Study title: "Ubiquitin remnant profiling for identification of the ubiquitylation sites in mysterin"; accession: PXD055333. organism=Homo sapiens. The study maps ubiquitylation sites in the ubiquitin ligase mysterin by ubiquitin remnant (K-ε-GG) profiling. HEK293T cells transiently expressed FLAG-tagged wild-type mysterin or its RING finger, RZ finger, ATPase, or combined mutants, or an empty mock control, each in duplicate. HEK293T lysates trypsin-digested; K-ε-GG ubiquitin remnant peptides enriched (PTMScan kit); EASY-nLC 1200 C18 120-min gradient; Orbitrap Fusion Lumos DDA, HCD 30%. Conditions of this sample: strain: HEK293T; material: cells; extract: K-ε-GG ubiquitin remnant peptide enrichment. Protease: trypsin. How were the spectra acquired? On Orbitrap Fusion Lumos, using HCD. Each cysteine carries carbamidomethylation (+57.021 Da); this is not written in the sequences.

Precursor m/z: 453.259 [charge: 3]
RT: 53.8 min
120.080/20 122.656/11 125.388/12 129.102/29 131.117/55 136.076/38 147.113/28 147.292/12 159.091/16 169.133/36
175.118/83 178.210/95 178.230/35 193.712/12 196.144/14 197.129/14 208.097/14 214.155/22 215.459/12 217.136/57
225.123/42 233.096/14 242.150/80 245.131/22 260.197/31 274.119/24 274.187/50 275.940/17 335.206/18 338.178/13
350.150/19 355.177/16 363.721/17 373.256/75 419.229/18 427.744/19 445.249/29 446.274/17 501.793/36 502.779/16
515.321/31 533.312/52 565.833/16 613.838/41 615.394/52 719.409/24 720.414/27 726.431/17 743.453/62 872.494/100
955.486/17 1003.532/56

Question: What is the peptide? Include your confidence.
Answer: LQLMEQK(+114.04)VVR
Confidence: 99%

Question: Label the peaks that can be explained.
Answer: 175.118 = y1+ +R | 274.187 = y2+ +V | 373.256 = y3+ +V | 615.394 = y4+ +K(+114.04) | 743.453 = y5+ +Q | 872.494 = y6+ +E | 1003.532 = y7+ +M | 242.150 = b2+ +LQ | 726.431 = y5-NH3+ | 427.744 = y6-H2O++ | 613.838 = y9-H2O++ | 225.123 = b2-NH3+ | 214.155 = a2+ | 217.136 = int(LM-CO) | 245.131 = int(LM)

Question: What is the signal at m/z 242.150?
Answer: m/z 242.150 corresponds to b2+, i.e. the first 2 residues (LQ), charge 1+.

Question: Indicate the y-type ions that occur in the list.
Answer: y1, y2, y3, y4, y5, y6 and y7.